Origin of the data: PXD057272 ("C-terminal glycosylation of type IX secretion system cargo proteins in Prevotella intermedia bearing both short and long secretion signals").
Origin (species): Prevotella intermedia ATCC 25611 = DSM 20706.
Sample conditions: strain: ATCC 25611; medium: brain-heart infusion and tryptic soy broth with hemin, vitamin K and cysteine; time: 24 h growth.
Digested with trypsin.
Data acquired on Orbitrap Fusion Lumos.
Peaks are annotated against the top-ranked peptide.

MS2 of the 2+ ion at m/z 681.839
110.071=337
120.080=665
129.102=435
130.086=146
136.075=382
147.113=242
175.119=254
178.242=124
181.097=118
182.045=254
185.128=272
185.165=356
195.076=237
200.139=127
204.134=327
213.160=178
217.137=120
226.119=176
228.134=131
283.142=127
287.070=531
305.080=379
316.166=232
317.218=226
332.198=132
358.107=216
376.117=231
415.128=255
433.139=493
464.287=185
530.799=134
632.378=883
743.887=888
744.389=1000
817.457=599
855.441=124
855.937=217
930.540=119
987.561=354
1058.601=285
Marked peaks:
147.113: y1
204.134: y2
317.218: y3
464.287: y4
632.378: y6
817.457: y8
930.540: y9
987.561: y10
1058.601: y11
305.080: b2
376.117: b3
433.139: b4
129.102: y1-H2O
130.086: y1-NH3
287.070: b2-H2O
358.107: b3-H2O
415.128: b4-H2O
226.119: internal QP
228.134: internal GIG
283.142: internal GQP
316.166: internal PAF
332.198: internal AFL
120.080: Imm-F
Assignment: [Acetyl]-DM[Oxidation]AGIGQPAFLGK, leaning